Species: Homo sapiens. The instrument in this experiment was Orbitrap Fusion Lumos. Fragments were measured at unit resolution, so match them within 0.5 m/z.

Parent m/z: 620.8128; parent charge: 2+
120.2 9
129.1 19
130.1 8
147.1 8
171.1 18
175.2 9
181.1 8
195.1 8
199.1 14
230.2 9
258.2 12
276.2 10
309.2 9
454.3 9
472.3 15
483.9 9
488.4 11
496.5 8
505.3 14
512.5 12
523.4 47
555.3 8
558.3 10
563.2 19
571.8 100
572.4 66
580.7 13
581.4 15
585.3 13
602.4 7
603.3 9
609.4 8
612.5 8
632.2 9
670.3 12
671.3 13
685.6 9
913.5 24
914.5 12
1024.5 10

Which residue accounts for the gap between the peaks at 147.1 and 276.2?
Subtraction gives 129.1, which matches the residue mass of glutamate (E) (129.0).

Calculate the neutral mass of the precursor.
With 1.00728 as the proton mass, (m/z − 1.00728) × 2 = 1239.611 Da.

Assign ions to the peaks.
129.1: y1-H2O
147.1: y1
258.2: y2-H2O
276.2: y2
454.3: b4-NH3
472.3: y4-H3PO4
555.3: y9-H2O²⁺
558.3: b5
571.8: parent-H3PO4²⁺
585.3: y5-H3PO4
671.3: b6

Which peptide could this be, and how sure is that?
LDKNSLT[+79.9663]IEK (fairly high, 95%)